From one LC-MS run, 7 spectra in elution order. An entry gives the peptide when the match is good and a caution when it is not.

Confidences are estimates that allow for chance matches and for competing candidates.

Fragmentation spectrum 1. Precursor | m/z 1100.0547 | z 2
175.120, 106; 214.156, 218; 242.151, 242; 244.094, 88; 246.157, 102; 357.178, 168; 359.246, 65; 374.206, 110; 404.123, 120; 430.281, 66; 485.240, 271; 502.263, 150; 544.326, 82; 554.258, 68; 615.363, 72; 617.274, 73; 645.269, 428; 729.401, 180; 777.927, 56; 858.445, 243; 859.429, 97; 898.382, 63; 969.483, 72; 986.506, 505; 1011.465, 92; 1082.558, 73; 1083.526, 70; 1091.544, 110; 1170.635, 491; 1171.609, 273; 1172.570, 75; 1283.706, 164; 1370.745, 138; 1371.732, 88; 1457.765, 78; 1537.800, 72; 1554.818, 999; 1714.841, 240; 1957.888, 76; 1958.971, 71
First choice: [Carbamidomethyl]-IADQC[Carbamidomethyl]PSSLAIQENANALAR [0.70]
Fragment matches: y1 +R (175.120) | y2 +A (246.157) | y3 +L (359.246) | y4 +A (430.281) | y5 +N (544.326) | y6 +A (615.363) | y7 +N (729.401) | y8 +E (858.445) | y9 +Q (986.506) | y11 +AI (1170.635) | y12 +L (1283.706) | y13 +S (1370.745) | y14 +S (1457.765) | y15 +P (1554.818) | y15(2+) (777.927) | y16 +C[Carbamidomethyl] (1714.841) | b2 +[Carbamidomethyl]-IA (242.151) | b3 +D (357.178) | b4 +Q (485.240) | b5 +C[Carbamidomethyl] (645.269) | y9-NH3 (969.483) | y10-NH3 (1082.558) | y15-NH3 (1537.800) | b8-H2O (898.382) | b9-H2O (1011.465) | a2 (214.156) | a5 (617.274) | precursor-NH3(2+) (1091.544) | int. DQ (244.094) | int. DQC[Carbamidomethyl] (404.123)

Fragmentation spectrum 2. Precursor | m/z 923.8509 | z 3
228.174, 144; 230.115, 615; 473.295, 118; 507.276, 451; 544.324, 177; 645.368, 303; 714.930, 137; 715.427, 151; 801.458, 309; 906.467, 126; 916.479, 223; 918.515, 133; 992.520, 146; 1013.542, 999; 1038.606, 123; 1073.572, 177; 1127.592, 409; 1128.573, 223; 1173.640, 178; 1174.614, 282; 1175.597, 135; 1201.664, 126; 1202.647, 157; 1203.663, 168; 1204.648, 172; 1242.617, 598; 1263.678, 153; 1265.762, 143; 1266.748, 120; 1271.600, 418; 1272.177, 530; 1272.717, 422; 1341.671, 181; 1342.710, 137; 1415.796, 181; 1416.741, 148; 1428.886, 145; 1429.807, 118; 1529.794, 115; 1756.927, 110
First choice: VKPIRPIGIFSGYVDNPDK[Formyl]TAANIR [0.40]
Fragment matches: y4 (473.295) | y5 +A (544.324) | y6 +T (645.368) | y7 +K[Formyl] (801.458) | y8 +D (916.479) | y9 +P (1013.542) | y9(2+) (507.276) | y10 +N (1127.592) | y11 +D (1242.617) | y12 +V (1341.671) | b2 +VK (228.174) | b12 (1265.762) | b13(2+) +Y (714.930) | b17-H2O(2+) (918.515) | b13(2+)+i (715.427)

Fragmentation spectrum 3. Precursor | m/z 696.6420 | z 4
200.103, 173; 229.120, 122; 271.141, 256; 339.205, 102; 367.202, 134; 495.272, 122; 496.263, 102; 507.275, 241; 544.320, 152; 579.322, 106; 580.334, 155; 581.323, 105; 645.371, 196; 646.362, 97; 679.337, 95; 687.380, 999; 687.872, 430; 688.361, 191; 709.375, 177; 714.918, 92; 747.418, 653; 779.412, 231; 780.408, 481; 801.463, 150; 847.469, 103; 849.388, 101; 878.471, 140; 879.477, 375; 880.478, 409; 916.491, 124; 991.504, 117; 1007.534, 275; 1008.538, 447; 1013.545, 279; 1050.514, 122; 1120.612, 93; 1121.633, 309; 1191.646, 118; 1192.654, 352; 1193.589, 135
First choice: VKPIRPIGIFSGYVENPDK[Formyl]TAANIR [0.40]
Fragment matches: y5 (544.320) | y6 +T (645.371) | y7 +K[Formyl] (801.463) | y8 +D (916.491) | y9 +P (1013.545) | y9(2+) (507.275) | b13(2+) (714.918) | b20(2+) (1120.612) | b20(3+) (747.418) | b22(2+) +AA (1191.646)

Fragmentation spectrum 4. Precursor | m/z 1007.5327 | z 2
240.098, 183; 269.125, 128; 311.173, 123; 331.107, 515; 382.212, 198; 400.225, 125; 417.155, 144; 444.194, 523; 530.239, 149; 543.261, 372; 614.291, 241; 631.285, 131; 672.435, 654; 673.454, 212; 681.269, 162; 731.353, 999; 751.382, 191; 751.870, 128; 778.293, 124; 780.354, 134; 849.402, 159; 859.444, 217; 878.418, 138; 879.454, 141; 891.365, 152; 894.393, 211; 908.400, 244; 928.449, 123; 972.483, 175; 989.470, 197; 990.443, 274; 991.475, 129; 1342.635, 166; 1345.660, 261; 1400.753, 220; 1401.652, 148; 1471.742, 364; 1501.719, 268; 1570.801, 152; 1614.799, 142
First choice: none found

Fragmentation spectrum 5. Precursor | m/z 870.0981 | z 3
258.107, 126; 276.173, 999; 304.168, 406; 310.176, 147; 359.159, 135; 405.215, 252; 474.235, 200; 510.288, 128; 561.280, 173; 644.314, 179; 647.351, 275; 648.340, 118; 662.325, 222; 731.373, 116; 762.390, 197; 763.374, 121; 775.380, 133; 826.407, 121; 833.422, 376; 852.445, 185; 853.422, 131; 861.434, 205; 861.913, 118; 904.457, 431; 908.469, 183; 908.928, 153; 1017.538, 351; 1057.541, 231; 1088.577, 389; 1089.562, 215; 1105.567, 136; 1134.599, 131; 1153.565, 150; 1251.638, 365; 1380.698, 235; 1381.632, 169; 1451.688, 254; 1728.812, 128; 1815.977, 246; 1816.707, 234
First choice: [Carbamidomethyl]-VFTSSTISGGYAEYALAADHTVYK [0.75]
Fragment matches: y2 +YK (310.176) | y4 +TV (510.288) | y5 +H (647.351) | y6 +D (762.390) | y7 +A (833.422) | y8 +A (904.457) | y9 +L (1017.538) | y10 +A (1088.577) | y11 +Y (1251.638) | y12 +E (1380.698) | y13 +A (1451.688) | y16 +GGY (1728.812) | b2 +[Carbamidomethyl]-VF (304.168) | b3 +T (405.215) | b4-H2O (474.235) | b6-H2O (662.325) | a2 (276.173) | int. AAD (258.107)

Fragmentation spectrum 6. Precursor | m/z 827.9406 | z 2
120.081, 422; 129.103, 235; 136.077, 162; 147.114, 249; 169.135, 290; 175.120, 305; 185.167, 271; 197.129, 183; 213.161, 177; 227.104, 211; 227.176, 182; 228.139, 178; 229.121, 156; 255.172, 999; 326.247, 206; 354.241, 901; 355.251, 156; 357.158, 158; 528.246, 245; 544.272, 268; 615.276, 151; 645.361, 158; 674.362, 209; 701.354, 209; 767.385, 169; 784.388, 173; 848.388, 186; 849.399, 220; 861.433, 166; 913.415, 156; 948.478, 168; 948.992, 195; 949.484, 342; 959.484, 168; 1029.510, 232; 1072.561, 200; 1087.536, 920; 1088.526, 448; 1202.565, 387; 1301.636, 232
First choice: [Formyl]-LLVVDPETDEQLQK [0.80]
Fragment matches: y1 +K (147.114) | y5 (645.361) | y7 +TD (861.433) | y9 +PE (1087.536) | y9(2+) (544.272) | y10 +D (1202.565) | y11 +V (1301.636) | b2 +[Formyl]-LL (255.172) | b3 +V (354.241) | y1-H2O (129.103) | a2 (227.176) | a3 (326.247) | int. LV-CO (185.167) | int. LV (213.161) | int. PE (227.104)

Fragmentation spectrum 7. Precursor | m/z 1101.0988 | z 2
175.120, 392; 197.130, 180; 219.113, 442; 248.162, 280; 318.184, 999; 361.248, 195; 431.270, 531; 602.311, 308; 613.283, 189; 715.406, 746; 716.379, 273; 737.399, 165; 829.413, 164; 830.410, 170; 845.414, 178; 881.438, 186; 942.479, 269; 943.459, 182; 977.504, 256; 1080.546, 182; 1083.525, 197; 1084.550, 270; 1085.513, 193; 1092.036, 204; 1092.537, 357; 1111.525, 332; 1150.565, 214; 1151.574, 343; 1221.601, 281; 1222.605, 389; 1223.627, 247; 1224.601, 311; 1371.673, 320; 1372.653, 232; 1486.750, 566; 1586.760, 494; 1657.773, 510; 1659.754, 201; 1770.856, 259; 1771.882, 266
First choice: AFVILASQFLSH[Carbamidomethyl]DPEQLTK [0.70]
Fragment matches: y2 +TK (248.162) | y3 +L (361.248) | y6 +PEQ (715.406) | y7 +D (830.410) | y9 +SH[Carbamidomethyl] (1111.525) | y10 +L (1224.601) | y11 +F (1371.673) | y13 +SQ (1586.760) | y14(2+) +A (829.413) | y16(2+) +IL (942.479) | b2 +AF (219.113) | b3 +V (318.184) | b4 +I (431.270) | b13 (1486.750) | b17(2+) (977.504)

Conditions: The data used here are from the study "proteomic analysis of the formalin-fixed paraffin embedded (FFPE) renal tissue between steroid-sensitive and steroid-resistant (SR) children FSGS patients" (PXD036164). Biological source: Homo sapiens. Pediatric focal segmental glomerulosclerosis patients were compared by steroid response to find proteins and pathways linked to steroid resistance. Formalin-fixed paraffin-embedded renal biopsies from steroid-sensitive and steroid-resistant patients were profiled by label-free LC-MS/MS proteomics. The proteins had been digested by trypsin. The spectra come from Q Exactive HF, and fragmentation was by HCD.